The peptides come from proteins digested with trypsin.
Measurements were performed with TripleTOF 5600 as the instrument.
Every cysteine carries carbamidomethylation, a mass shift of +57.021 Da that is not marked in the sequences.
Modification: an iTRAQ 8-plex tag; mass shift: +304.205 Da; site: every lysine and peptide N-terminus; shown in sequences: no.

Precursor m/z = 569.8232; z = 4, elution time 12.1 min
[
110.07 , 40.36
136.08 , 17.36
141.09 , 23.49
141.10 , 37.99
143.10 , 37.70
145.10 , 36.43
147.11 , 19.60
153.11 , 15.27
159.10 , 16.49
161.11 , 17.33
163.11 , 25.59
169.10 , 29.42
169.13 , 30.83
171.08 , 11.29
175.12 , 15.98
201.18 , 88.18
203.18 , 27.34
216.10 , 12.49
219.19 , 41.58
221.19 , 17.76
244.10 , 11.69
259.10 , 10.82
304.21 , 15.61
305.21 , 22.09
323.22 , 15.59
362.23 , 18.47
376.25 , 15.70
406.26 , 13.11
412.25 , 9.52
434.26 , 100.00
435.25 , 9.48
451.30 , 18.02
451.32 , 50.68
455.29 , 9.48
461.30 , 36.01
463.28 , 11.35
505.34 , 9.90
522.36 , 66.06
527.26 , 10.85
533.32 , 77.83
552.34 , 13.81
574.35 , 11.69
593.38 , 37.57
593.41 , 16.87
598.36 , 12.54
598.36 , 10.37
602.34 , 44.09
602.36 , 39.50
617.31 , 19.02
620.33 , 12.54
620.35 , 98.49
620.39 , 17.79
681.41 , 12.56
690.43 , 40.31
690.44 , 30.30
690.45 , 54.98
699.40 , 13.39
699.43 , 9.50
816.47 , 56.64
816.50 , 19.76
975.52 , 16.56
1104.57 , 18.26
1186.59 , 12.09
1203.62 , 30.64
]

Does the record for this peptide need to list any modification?
The answer is no.

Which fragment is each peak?
244.10: DGA internal, 406.26: a1, 434.26: b1, 451.32: y1, 522.36: y2, 533.32: b2, 593.38: y3, 602.34: b3-H2O, 620.35: b3, 690.44: y4, 699.40: b4-H2O, 816.47: b5, 1186.59: b9-NH3, 1203.62: b9

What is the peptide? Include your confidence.
1. EVSPVTNDGAAAAVPAAK	very high, 99%

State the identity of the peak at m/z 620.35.
The identity of the m/z 620.35 peak is b3: the first 3 residues (EVS), charge 1+.

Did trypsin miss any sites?
Zero.

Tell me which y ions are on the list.
y1, y2, y3 and y4.